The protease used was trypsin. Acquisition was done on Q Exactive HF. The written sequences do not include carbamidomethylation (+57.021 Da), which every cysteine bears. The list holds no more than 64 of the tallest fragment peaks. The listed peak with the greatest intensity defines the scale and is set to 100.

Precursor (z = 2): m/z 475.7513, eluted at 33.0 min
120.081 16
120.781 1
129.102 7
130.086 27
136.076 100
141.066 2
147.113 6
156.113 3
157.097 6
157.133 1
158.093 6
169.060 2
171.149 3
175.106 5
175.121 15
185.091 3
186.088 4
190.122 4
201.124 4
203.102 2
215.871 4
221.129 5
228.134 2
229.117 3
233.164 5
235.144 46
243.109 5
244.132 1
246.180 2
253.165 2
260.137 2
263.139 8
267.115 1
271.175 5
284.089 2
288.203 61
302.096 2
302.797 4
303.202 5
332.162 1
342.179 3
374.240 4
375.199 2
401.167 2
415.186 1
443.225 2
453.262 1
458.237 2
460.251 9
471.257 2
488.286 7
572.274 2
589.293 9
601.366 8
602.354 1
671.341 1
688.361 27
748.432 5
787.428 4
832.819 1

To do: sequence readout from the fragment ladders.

The precursor ion at m/z 475.7513 carries charge 2+, so its neutral mass is 949.488 Da.

y-ion ladder, read starting at the C-terminus, from H2O plus a proton (19.018):
y1 175.121: +156.103 = R
y2 288.203: +113.082 = L/I
y4 460.251: +172.048 = a gap (could be D + G, in either order)
y5 589.293: +129.042 = E
y6 688.361: +99.068 = V
y7 787.428: +99.067 = V
What remains between the final y ion and the whole peptide (MH+)? 163.07 = Y

What the steps support is YVVE{172.048}LR; they leave the rest open. I and L are not distinguished.

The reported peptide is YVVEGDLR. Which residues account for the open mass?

172.048 Da is GD, whose residues add up to 172.048.
The peptide's calculated mass is 949.487 Da.

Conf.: 99%
Matched peaks:
136.076	Imm-Y
158.093	y1-NH3
175.121	y1
201.124	internal VE-CO
229.117	internal VE
235.144	a2
263.139	b2
271.175	y2-NH3
284.089	internal EGD-H2O
288.203	y2
302.096	internal EGD
401.167	internal VEGD
443.225	y4-NH3
460.251	y4
589.293	y5
671.341	y6-NH3
688.361	y6
787.428	y7
Probable co-eluting peptide: TTFINAGVK (2+, m/z 475.77): y1 147.113, b2 203.102, y2 246.180, y3 303.202, y4 374.240, y5 488.286, y6 601.366, y7 748.432